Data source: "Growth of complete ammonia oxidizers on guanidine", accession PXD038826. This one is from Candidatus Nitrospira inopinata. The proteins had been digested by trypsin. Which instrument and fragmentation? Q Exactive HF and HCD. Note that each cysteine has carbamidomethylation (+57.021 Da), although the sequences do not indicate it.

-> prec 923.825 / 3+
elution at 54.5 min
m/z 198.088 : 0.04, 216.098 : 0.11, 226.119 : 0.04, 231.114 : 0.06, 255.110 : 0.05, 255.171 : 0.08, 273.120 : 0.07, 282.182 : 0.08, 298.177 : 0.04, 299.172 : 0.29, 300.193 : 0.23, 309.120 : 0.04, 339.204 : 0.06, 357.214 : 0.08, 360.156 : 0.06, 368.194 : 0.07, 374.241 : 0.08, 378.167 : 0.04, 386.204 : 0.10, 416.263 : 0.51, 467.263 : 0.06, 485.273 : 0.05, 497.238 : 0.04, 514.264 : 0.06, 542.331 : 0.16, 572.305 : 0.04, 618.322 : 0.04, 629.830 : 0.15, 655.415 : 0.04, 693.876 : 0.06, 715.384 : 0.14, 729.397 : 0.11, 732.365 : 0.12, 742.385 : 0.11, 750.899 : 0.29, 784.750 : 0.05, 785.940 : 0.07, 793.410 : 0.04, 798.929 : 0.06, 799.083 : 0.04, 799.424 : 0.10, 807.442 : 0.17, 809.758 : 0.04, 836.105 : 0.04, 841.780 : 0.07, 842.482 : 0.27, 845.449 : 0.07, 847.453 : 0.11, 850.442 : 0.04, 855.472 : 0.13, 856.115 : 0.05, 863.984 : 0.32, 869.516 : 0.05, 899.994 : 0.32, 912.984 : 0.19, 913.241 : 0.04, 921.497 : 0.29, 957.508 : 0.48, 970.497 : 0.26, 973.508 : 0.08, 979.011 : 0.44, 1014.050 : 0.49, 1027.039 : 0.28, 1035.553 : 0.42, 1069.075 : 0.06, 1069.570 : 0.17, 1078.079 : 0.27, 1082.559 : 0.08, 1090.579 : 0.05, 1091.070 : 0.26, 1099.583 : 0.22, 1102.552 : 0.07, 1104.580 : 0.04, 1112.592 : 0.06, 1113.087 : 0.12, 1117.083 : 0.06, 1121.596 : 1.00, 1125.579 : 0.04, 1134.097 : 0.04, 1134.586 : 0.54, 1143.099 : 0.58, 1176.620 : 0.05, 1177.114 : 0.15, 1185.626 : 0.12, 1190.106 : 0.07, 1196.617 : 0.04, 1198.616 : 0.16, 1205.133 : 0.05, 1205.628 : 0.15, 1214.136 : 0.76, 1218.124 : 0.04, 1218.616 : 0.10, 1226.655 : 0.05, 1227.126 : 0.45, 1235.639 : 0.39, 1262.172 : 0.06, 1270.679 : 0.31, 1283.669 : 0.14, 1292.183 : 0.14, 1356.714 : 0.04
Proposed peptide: SVLGQSQLDDLLAK[Carbamyl]REQINSDLQR [probable]
Mods: carbamylation on K14 | Monoisotopic mass: 2768.4417 Da | Intensity explained: 55% | Bonds covered: 19 of 23 | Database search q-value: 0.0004 | Species: Candidatus Nitrospira | Observed mass: 2768.453 Da
Assignments:
416.263: y_3
618.322: y_5
732.365: y_6
845.449: y_7
973.508: y_8
1102.552: y_9
629.830: y_10^2
715.384: y_11^2
750.899: y_12^2
807.442: y_13^2
863.984: y_14^2
921.497: y_15^2
979.011: y_16^2
1035.553: y_17^2
1099.583: y_18^2
1143.099: y_19^2
1235.639: y_21^2
1292.183: y_22^2
300.193: b_3
357.214: b_4
485.273: b_5
572.305: b_6
514.264: y_4-NH3
742.385: y_12-NH3^2
798.929: y_13-NH3^2
855.472: y_14-NH3^2
912.984: y_15-NH3^2
970.497: y_16-NH3^2
1027.039: y_17-NH3^2
1090.579: y_18-H2O^2
1091.070: y_18-NH3^2
1134.097: y_19-H2O^2
1134.586: y_19-NH3^2
1198.616: y_20-NH3^2
1227.126: y_21-NH3^2
1283.669: y_22-NH3^2
282.182: b_3-H2O
339.204: b_4-H2O
467.263: b_5-H2O
198.088: internal-QS-H2O
216.098: internal-QS
255.110: internal-GQS-H2O
273.120: internal-GQS
299.172: internal-LGQ
386.204: internal-LGQS
799.424: y_13-NH3^2 isotope